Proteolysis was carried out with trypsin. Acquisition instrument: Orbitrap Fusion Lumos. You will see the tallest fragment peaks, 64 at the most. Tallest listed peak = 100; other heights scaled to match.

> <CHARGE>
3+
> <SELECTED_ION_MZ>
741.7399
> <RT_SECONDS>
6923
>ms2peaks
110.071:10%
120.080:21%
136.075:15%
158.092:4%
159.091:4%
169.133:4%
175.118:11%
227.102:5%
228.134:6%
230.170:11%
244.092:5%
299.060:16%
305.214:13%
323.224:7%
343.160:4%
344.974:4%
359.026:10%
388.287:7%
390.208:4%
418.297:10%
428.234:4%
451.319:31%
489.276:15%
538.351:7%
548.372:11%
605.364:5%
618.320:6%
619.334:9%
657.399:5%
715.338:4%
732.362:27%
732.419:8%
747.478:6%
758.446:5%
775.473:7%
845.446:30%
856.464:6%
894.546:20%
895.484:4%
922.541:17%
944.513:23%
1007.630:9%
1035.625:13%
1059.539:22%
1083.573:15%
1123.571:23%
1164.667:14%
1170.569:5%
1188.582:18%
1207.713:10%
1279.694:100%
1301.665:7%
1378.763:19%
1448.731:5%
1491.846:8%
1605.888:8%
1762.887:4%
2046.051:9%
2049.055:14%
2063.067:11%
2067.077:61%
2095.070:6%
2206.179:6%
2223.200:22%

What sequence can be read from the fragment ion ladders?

The uncharged mass of the precursor at m/z 741.7399 (3+) is 2222.198 Da.

y ladder, starting at 19.018 for water plus a proton, read from the C-terminus:
y1 175.118: +156.100 = R
y3 390.208: +215.090 = tentatively N + T, or Q + S, order unknown
y4 489.276: +99.068 = V
y5 618.320: +129.044 = E
y6 732.362: +114.042 = N
y7 845.446: +113.084 = L/I
y8 944.513: +99.067 = V
y9 1059.539: +115.026 = D
y10 1188.582: +129.043 = E
y11 1301.665: +113.083 = L/I
y12 1448.731: +147.066 = F
y? 1762.887: +314.156 = tentatively Q + W, order unknown
Subtract the last y ion from the whole peptide (MH+): 460.32 = R with the terminal +304.21

b series, read from the N-terminus, starting from a proton (1.007):
b? 775.473: +774.466 = an open gap
b? 922.541: +147.068 = F
b? 1035.625: +113.084 = L/I
b? 1164.667: +129.042 = E
b? 1279.694: +115.027 = D
b? 1378.763: +99.069 = V
b? 1491.846: +113.083 = L/I
b? 1605.888: +114.042 = N

That gives [+304.2071]-R{314.156}FLEDVLNEV{215.090}R; these steps do not settle the rest. I and L are not distinguished.

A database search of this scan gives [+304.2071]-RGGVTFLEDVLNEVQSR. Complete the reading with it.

- GGVT: calculated 314.159, observed 314.156
- QS: calculated 215.091, observed 215.090
Calculated mass 2222.198 Da; observed 2222.198 Da.

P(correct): 99%
Peak identities: Imm-F = 120.080; y1-NH3 = 158.092; y1 = 175.118; internal LN = 228.134; internal NE = 244.092; tag ion = 305.214; internal NEV = 343.160; y3 = 390.208; y4 = 489.276; y5 = 618.320; b4-NH3 = 657.399; y6-NH3 = 715.338; y6 = 732.362; a5 = 747.478; b5-NH3 = 758.446; b5 = 775.473; y7 = 845.446; a6 = 894.546; b6 = 922.541; y8 = 944.513; a7 = 1007.630; b7 = 1035.625; y9 = 1059.539; b8 = 1164.667; y10-H2O = 1170.569; y10 = 1188.582; b9 = 1279.694; y11 = 1301.665; b10 = 1378.763; y12 = 1448.731; b11 = 1491.846; b12 = 1605.888; y16 = 1762.887; p = 2223.200